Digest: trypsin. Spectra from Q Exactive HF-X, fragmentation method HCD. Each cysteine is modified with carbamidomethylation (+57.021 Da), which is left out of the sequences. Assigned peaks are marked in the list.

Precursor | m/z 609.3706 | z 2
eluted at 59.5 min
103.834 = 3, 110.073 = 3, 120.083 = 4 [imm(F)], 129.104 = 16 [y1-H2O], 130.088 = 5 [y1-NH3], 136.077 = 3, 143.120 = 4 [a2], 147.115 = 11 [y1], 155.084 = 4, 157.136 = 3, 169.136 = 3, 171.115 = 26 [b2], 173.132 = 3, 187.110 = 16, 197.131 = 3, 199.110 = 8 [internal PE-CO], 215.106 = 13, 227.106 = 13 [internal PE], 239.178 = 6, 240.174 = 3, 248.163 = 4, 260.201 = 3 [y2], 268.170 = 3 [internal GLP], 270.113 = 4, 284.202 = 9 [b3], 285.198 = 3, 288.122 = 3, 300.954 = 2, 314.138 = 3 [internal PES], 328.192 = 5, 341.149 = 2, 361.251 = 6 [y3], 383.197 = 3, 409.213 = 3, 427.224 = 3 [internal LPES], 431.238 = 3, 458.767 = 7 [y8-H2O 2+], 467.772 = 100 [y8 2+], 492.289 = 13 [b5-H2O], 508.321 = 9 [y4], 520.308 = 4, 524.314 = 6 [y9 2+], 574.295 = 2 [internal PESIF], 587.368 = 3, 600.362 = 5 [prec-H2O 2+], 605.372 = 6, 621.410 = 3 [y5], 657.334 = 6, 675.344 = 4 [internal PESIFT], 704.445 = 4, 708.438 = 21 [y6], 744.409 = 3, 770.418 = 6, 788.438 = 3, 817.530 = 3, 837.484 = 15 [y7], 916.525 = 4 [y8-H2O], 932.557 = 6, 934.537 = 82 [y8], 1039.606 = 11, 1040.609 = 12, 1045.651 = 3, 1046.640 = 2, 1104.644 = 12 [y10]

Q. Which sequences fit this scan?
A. IGLPESIFTIK
Conf.: high
Alternative assignments: nothing close

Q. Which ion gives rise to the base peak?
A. The signal at m/z 467.772 corresponds to y8 2+, namely the last 8 residues (PESIFTIK), charge 2+.